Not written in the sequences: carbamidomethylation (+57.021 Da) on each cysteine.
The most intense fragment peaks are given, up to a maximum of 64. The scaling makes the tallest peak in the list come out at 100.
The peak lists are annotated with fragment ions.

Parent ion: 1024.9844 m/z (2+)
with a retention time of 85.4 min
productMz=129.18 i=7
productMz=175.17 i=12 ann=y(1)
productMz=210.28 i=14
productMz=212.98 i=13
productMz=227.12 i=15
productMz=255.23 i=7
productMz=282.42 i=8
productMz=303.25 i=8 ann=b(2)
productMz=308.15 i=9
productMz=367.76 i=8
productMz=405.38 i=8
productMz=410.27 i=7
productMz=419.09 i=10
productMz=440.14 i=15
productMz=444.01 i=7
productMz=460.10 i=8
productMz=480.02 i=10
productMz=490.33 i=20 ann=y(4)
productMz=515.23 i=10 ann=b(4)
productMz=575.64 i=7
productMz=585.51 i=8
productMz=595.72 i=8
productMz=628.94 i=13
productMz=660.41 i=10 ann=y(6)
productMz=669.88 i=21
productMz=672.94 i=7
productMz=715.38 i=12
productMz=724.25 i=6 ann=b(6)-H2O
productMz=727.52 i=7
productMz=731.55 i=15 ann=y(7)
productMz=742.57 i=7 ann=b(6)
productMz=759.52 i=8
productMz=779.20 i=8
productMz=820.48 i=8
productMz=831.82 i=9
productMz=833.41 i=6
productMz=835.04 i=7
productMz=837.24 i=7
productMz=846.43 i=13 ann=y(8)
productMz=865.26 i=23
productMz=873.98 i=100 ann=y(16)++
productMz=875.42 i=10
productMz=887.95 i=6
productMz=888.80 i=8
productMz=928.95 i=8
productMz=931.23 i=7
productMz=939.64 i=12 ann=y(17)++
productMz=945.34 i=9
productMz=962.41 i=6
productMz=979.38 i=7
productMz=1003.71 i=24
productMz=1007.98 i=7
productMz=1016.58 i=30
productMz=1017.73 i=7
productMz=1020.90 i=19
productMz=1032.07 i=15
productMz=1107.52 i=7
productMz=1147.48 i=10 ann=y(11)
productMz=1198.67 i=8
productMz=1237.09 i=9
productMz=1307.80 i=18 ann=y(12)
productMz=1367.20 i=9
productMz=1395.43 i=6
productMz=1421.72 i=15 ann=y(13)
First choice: K[+43.0058]MPDLNCDSVDAAVAMIR - about even, 40%; alternatively [+43.0058]-KMPDLNCDSVDAAVAMIR - about even, 40%
Too few site-determining ions to place the modification firmly.
Precursor neutral mass: 2047.954 Da

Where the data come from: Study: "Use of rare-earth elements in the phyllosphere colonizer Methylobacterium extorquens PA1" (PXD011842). Origin (species): Methylorubrum extorquens PA1. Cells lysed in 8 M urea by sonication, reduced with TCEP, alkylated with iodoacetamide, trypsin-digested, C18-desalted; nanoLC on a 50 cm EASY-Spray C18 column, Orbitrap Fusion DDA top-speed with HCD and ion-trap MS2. Recorded for this sample: strain: PA1; material: bacterial cells. Proteins were proteolysed with trypsin. Instrument and fragmentation method: Orbitrap Fusion, HCD. Fragment m/z values are accurate only to about 0.5.